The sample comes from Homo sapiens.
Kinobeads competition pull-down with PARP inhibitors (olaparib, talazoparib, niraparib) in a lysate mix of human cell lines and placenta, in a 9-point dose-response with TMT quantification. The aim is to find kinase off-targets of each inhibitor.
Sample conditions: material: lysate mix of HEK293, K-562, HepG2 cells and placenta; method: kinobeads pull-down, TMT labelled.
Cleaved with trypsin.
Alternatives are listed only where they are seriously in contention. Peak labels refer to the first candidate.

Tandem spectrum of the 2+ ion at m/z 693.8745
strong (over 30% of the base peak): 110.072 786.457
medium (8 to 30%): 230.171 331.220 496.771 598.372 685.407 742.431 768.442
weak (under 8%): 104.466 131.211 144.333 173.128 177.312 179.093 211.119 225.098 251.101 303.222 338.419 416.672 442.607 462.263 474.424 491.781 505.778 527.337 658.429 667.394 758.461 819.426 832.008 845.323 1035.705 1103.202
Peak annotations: 331.220: b1 +(+229.16)-T, 527.337: b3 +PV, 598.372: b4 +A, 685.407: b5 +S, 786.457: b6 +T, 462.263: b7++ +H, 505.778: b8++ +S, 667.394: b5-H2O, 768.442: b6-H2O, 496.771: b8-H2O++, 303.222: a1, 758.461: a6, 225.098: internal HS, 110.072: Imm-H, 230.171: whole tag
Possible sequences:
#1 (+229.16)-TPVASTHSISSA [secure]
Mods: a TMT 6/10/11-plex tag on the N-terminus
Theoretical neutral mass: 1385.7353 Da
Precursor mass error: -0.6 ppm
Explained intensity: 79%
Bonds covered: 7 of 11
From protein: MAP/microtubule affinity-regulating kinase 3 (MARK3, P27448)
Protein's organism: Homo sapiens
Measured neutral mass: 1385.734 Da
Cleavage: one end was not made by the enzyme
Order not fixed by the main ion series: P2-V3, I9-A12